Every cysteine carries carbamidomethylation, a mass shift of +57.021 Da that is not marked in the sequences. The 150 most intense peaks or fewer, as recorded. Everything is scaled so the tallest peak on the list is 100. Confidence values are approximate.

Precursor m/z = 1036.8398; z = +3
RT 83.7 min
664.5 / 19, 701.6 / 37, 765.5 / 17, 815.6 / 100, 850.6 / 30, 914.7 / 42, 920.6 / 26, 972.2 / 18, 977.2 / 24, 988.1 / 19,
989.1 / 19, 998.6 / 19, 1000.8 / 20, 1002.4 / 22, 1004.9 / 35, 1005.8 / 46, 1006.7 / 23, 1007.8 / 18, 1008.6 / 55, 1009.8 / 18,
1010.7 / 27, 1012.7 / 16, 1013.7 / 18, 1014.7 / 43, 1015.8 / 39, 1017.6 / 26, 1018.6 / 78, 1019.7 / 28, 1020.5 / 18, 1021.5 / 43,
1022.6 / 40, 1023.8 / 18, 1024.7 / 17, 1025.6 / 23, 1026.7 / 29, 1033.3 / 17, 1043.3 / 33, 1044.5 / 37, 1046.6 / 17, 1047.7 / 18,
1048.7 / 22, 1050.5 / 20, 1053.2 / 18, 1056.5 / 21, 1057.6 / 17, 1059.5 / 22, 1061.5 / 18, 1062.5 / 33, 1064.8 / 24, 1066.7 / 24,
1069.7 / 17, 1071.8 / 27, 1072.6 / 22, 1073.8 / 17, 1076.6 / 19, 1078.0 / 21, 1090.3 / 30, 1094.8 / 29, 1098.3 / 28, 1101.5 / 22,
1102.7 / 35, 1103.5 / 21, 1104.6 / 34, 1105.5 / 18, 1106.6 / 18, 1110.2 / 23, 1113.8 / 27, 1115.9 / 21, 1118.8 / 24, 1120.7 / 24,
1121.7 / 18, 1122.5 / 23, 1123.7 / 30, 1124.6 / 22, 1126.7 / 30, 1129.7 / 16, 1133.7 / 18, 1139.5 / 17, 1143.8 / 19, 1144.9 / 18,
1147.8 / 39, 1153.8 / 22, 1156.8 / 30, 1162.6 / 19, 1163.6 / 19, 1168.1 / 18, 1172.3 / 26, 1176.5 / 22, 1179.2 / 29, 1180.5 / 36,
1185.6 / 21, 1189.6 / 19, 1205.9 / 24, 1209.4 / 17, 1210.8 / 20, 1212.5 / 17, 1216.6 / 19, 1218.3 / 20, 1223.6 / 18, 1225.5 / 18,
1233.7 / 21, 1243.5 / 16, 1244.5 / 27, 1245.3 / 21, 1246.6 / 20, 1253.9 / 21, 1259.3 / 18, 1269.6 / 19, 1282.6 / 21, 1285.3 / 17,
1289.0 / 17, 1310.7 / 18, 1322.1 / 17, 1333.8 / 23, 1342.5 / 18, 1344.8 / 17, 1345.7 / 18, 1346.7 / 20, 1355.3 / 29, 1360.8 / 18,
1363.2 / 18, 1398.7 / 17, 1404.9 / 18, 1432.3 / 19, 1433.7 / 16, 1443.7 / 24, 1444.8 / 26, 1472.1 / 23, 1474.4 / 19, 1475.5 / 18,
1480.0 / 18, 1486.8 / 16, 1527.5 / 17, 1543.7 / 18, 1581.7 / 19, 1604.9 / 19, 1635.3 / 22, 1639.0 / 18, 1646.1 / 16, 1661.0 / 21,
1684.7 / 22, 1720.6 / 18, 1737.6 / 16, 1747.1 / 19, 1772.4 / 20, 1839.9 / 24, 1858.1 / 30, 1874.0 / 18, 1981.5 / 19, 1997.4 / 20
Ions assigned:
* 701.6 = y7
* 815.6 = y8 +N
* 914.7 = y9 +V
* 1156.8 = y11 +IE
* 1355.3 = y25++
* 1404.9 = y26++ +V
* 664.5 = b6
* 850.6 = b8 +SV
* 1153.8 = b11 +DST
* 1282.6 = b12 +E
* 1581.7 = b15 +DLA
* 1839.9 = b17 +EE
* 920.6 = b17++
* 977.2 = b18++ +I
* 1098.3 = b20++ +IE
* 1147.8 = b21++ +V
* 1432.3 = b27++
Peptide matches:
#1 NADVTYSVDSTEDLAEEIIEVNPTTGVVK	0.99
Mods: none
Calculated mass: 3107.5034 Da
Intensity explained: 15%
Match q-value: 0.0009
Protein: Protocadherin Fat 2 (Fat2, Q5F226)
Location: 2617-2645
Precursor neutral mass: 3107.498 Da

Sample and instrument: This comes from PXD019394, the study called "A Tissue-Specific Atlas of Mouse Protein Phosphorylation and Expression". Sample organism: Mus musculus. Sample details: run type: fraction series; material: brain; extract: whole proteome, in-gel tryptic digest; fraction: 1. Proteolytic enzyme: trypsin. Tandem mass spectra were obtained on LTQ Orbitrap by means of CID fragmentation. Fragment masses are of low resolution, good to about 0.5 m/z.